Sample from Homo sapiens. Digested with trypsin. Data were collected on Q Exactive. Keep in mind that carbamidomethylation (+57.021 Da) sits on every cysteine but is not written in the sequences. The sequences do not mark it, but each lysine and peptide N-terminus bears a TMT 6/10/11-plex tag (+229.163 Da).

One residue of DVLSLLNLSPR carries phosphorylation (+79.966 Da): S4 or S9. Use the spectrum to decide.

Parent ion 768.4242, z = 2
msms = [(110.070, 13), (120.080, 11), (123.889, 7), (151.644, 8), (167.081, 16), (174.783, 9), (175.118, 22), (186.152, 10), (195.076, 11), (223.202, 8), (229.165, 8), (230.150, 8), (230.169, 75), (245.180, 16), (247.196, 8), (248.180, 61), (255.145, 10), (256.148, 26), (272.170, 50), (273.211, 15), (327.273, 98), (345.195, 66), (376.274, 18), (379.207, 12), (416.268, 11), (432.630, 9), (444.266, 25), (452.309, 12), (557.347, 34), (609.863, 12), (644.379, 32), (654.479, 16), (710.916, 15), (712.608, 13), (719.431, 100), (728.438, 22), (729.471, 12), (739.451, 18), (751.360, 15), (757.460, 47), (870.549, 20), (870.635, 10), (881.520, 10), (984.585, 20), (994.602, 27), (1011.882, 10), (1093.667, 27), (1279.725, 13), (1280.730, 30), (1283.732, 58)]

The site that agrees with b4 at 644.379, b5 at 757.460 and b6 at 870.549 is S9 and not S4. The modification resides on S9; written in full, DVLSLLNLS[Phospho]PR.

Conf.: 99%
Matched peaks:
ion	m/z
y1	175.118
y2	272.170
b1	345.195
b2	444.266
b3	557.347
b4	644.379
b5	757.460
b6	870.549
b7	984.585
y2-NH3	255.145
y8-H3PO4	881.520
y9-H3PO4	994.602
y10-H3PO4	1093.667
b5-H2O	739.451
a2	416.268
a5	729.471
p-H3PO4²⁺	719.431
whole tag	230.169